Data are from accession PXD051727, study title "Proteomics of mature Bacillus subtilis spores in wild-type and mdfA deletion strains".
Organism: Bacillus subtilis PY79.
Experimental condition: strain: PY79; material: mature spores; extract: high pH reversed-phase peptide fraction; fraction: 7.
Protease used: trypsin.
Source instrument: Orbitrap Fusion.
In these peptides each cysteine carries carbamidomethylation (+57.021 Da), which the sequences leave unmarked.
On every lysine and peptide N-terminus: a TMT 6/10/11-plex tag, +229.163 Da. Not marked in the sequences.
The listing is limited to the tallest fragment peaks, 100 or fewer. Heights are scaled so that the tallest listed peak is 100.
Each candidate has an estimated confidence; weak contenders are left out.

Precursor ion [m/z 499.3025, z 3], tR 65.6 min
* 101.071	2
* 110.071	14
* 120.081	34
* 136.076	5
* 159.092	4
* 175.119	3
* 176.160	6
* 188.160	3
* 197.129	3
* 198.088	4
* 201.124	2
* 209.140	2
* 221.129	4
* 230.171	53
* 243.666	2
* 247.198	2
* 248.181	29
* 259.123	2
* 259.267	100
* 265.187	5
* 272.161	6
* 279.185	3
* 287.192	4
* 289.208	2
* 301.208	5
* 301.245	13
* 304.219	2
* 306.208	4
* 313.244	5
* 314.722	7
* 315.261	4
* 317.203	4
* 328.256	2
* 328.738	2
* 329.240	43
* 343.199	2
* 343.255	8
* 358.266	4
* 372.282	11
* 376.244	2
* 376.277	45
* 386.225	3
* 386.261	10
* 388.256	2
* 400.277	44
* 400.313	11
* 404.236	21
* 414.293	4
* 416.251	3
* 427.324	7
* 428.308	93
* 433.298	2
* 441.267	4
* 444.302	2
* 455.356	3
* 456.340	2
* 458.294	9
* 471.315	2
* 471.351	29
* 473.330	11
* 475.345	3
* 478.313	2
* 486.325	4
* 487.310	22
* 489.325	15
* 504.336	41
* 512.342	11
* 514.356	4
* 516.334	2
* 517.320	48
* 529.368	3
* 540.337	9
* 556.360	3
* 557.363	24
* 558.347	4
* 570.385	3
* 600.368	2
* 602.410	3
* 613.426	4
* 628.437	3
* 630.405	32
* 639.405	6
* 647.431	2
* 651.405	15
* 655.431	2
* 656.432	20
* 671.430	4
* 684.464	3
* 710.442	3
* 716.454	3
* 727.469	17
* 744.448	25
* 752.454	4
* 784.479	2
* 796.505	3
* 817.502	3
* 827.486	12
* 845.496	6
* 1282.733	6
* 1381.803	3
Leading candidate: SSILNTFQK, very strong
Modified residues: only the fixed ones
Molecular formula: C62[13C]8H116N14[15N]2O19
Calculated mass: 1494.8812 Da
Error: +3.0 ppm
Matched intensity: 37%
Source protein: Uncharacterized membrane protein YobI (yobI, O34784)
Order not shown by the fragments: none
Ions assigned: intact tag at 230.171 | b3 at 517.320 | y1 at 376.277 | y2 at 504.336 | imm F at 120.081 | b4 at 630.405 | b5 at 744.448 | y2-NH3 at 487.310 | b2 at 404.236 | a3 at 489.325 | y3 at 651.405 | b6-H2O at 827.486 | b6 at 845.496 | y1-H2O at 358.266 | b1 at 317.203 | y2-H2O at 486.325 | y4 at 752.454 | a4 at 602.410 | a5 at 716.454 | a6 at 817.502 | b2-H2O at 386.225 | a2 at 376.244 | a1 at 289.208 | imm Q at 101.071